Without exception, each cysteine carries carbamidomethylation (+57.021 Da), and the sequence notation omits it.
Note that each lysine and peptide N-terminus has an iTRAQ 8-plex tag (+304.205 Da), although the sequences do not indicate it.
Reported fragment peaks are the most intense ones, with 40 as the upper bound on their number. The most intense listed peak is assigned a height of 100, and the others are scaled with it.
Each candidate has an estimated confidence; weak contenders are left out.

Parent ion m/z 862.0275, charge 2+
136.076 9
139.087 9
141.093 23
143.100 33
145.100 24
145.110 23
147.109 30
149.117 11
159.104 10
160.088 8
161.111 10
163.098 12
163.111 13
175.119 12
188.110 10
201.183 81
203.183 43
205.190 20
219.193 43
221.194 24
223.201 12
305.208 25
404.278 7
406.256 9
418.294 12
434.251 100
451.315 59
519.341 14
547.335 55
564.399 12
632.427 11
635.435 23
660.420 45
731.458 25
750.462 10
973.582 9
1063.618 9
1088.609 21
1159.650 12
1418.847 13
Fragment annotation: 451.315: y1 +K, 564.399: y2 +L, 635.435: y3 +A, 750.462: y4 +D, 1063.618: y7 +AEI, 434.251: b1 +E, 547.335: b2 +L, 660.420: b3 +L, 731.458: b4 +A, 973.582: b6 +EI, 1088.609: b7 +D, 1159.650: b8 +A, 406.256: a1, 519.341: a2, 632.427: a3, 305.208: whole tag
Top hit: ELLAEIDALK
How sure: very strong
Modifications: only the fixed ones; Molecular formula: C64[13C]14H135N17[15N]2O23; Calculated monoisotopic mass: 1722.0389 Da; Share of listed intensity explained: 47%; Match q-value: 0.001; Taxon: Microcystis aeruginosa; Precursor neutral mass: 1722.040 Da; Order not fixed by the main ion series: E5-I6

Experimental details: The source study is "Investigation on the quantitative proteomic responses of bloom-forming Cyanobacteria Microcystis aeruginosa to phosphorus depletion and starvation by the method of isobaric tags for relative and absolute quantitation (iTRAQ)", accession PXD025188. The sample was taken from Microcystis aeruginosa. The peptides come from proteins digested with trypsin. MS instrument: Q Exactive HF | fragmentation: HCD.